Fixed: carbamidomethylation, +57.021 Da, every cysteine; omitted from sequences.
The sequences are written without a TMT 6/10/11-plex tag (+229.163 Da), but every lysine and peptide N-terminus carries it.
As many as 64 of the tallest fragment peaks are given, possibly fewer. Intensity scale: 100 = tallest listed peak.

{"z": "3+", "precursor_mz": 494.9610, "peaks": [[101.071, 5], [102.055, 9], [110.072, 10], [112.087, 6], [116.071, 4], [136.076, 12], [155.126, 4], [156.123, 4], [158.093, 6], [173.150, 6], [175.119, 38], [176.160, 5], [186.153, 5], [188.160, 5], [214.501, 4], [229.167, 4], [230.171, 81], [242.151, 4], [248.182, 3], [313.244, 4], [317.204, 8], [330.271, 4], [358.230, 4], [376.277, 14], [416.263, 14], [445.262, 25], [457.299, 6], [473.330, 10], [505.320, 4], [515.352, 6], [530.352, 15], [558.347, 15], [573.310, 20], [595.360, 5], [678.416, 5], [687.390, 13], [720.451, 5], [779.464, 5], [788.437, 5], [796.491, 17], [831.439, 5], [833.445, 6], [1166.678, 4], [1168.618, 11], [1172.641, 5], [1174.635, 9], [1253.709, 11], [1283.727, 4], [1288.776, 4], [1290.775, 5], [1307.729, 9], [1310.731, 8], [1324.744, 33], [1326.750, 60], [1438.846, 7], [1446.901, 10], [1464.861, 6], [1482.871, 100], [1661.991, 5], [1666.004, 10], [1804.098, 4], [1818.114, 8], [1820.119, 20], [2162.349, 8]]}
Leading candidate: SQLETYKR
Reliability: confident, 99%
Alternatives: none found
Molecular formula: C60[13C]8H113N15[15N]2O19; Mass error: +0.3 ppm; Protein match: Protein Hook homolog 3 (HOOK3, Q86VS8); Protein's organism: Homo sapiens; Residues whose order the peaks leave open: Y6-K7
Explained peaks:
- 175.12: y1
- 796.49: y4
- 1166.68: y7
- 317.20: b1
- 445.26: b2
- 558.35: b3
- 687.39: b4
- 788.44: b5
- 158.09: y1-NH3
- 515.35: y2-NH3
- 678.42: y3-NH3
- 779.46: y4-NH3
- 530.35: a3
- 1482.87: precursor
- 101.07: Imm-Q
- 102.06: Imm-E
- 112.09: Imm-R-NH3
- 136.08: Imm-Y
- 230.17: tag ion

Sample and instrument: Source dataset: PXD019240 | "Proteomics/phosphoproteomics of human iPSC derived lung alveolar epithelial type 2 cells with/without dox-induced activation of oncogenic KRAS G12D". The sample analysed here came from Homo sapiens. Experimental condition: strain: iPSC line with NKX2-1 GFP and SFTPC tdTomato reporters; material: iPSC-derived alveolar epithelial type 2 cells; genotype: doxycycline-inducible KRAS G12D in AAVS1; extract: whole proteome; tmt mix: doxycycline vs vehicle. Proteolytic enzyme: trypsin. Mass spectrometer used: Q Exactive HF-X. Multiply charged fragments may be listed at their singly charged m/z, since the data were charge-deconvoluted.